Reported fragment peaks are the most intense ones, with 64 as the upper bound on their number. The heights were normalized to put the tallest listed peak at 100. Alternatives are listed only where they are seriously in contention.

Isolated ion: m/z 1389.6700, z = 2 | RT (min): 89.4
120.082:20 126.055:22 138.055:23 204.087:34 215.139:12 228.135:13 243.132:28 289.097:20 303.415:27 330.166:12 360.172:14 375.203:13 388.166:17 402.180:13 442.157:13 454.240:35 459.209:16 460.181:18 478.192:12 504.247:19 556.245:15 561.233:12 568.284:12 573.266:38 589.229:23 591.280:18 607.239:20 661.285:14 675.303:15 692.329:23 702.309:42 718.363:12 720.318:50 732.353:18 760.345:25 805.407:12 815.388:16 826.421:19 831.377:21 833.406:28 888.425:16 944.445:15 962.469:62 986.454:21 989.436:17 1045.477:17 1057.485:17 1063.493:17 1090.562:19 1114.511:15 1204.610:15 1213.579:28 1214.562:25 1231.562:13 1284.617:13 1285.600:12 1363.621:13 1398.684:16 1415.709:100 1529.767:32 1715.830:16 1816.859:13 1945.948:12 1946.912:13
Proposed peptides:
1) IESEGGFIETWNPNNKPFQC(+57.02)AGVAL [99%]
Formula: C124H184N32O39S
Precursor mass error: +4.9 ppm
Cleavages seen: 12 of 24
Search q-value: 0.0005
Precursor neutral mass: 2777.325 Da
Cleavage: one end was not made by the enzyme
Order taken from the database: I1-E2, G5-F7, E9-T10, P13-N14, P17-F18, Q19-L25
What each peak is:
* 1415.709 = y(13)
* 962.469 = y(9)
* 720.318 = b(7)
* 702.309 = b(7)-H2O
* 454.240 = int PNNK
* 1529.767 = y(14)
* 243.132 = b(2)
* 833.406 = b(8)
* 692.329 = a(7)
* 120.082 = imm F
* 289.097 = int QC(+57.02)
* 1090.562 = y(10)
* 1063.493 = b(10)
* 1045.477 = b(10)-H2O
* 388.166 = int C(+57.02)AGV
* 1715.830 = y(15)
* 815.388 = b(8)-H2O
* 459.209 = b(4)
* 1398.684 = y(13)-NH3
* 944.445 = b(9)-H2O
* 1204.610 = y(11)
* 375.203 = int GGFI
* 1816.859 = b(16)
* 1231.562 = b(11)-H2O
* 402.180 = int TWN
* 228.135 = int AGV
* 1363.621 = b(12)
* 330.166 = b(3)
* 805.407 = a(8)
* 215.139 = a(2)
* 718.363 = y(7)
* 1945.948 = y(17)

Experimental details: Proteins were digested with trypsin. Method used for fragmentation: HCD.